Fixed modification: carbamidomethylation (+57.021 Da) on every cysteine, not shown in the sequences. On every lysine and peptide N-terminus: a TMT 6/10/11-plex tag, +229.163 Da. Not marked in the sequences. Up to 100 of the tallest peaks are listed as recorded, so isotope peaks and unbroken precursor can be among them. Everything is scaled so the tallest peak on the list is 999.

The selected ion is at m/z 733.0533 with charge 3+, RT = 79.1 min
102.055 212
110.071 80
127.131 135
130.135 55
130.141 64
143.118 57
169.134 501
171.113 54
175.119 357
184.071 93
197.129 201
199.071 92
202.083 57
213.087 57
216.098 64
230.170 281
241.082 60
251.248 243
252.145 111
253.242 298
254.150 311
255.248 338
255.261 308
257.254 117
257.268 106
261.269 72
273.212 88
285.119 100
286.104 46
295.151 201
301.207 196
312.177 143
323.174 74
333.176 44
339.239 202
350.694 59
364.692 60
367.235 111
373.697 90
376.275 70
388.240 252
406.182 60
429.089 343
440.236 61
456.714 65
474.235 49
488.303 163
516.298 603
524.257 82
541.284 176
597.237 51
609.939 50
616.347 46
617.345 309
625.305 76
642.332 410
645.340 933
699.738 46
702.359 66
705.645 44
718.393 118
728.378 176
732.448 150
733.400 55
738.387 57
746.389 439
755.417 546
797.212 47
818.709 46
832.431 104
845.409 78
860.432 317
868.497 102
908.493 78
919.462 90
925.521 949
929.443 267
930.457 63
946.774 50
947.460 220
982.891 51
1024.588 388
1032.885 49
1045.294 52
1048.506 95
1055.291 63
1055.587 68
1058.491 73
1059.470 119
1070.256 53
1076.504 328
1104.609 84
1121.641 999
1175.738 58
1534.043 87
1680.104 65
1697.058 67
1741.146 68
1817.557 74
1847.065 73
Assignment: ASQETNSEPVGILTTQHR (confidence 0.99)
Modifications: only the fixed ones
Elemental formula: C89[13C]4H154N27[15N]O33
Calculated mass: 2196.1338 Da
Error: +2.0 ppm
Intensity explained: 70%
Bond coverage: 17 of 17
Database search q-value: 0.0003
Neutral mass: 2196.138 Da
Order not fixed by the main ion series: none
Marked peaks: 102.055: immonium E; 110.071: immonium H; 127.131: reporter; 130.135: reporter; 130.141: reporter; 143.118: internal GI-28; 169.134: internal PV-28; 171.113: internal GI; 175.119: y1; 184.071: internal NS-18; 197.129: internal PV; 202.083: internal NS; 216.098: internal SQ; 230.170: whole tag; 254.150: internal PVG; 273.212: a1; 295.151: y2-17; 301.207: b1; 312.177: y2; 367.235: internal PVGI; 388.240: b2; 440.236: y3; 488.303: a3; 516.298: b3; 524.257: y4-17; 541.284: y4; 617.345: a4; 625.305: y5-17; 642.332: y5; 645.340: b4; 718.393: a5; 728.378: b5-18; 738.387: y6-17; 746.389: b5; 755.417: y6; 832.431: a6; 860.432: b6; 868.497: y7; 908.493: y8-17; 919.462: a7; 925.521: y8; 947.460: b7; 1024.588: y9; 1048.506: a8; 1058.491: b8-18; 1059.470: b8-17; 1076.504: b8; 1104.609: y10-17; 1121.641: y10

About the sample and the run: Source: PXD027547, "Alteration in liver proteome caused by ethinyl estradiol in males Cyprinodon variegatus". The sample analysed here came from Cyprinodon variegatus. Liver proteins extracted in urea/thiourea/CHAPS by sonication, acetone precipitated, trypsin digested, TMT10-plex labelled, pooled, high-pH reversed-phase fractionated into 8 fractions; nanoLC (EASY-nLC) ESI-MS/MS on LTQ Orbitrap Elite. Protease: trypsin. Acquisition instrument: LTQ Orbitrap Elite.